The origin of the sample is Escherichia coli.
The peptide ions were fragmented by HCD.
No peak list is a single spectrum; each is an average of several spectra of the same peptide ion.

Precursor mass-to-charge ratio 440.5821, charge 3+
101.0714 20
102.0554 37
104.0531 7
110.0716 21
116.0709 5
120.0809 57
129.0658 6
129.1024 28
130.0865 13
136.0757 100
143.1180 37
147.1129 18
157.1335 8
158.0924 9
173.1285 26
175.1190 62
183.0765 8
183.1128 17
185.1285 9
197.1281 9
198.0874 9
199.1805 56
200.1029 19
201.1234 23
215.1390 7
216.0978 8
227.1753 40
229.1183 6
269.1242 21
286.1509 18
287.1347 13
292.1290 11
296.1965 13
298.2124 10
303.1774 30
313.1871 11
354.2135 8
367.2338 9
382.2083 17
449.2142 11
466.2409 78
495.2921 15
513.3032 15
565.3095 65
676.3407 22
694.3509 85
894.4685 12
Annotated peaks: 175.1190 = y1+; 303.1774 = y2+; 466.2409 = y3+; 565.3095 = y4+; 694.3509 = y5+; 894.4685 = y7+; 227.1753 = b2+; 298.2124 = b3+; 513.3032 = b5+; 158.0924 = y1-NH3+; 286.1509 = y2-NH3+; 449.2142 = y3-NH3+; 676.3407 = y5-H2O+; 495.2921 = b5-H2O+; 199.1805 = a2+; 157.1335 = int LA-CO; 173.1285 = int SI-CO; 183.1128 = int SI-H2O; 185.1285 = int LA; 198.0874 = int QS-H2O; 200.1029 = int AQ; 201.1234 = int SI; 216.0978 = int QS; 229.1183 = int EV; 269.1242 = int AQS-H2O; 287.1347 = int AQS; 292.1290 = int YQ; 313.1871 = int LAQ; 101.0714 = Q immonium; 102.0554 = E immonium; 136.0757 = Y immonium
Best candidate: ILAQSIEVYQR, secure
Elemental formula: C59H98N16O18
Bonds covered: 9 of 10
Protein: Protein translocase subunit SecA (secA, P10408)
Position in protein: 739-749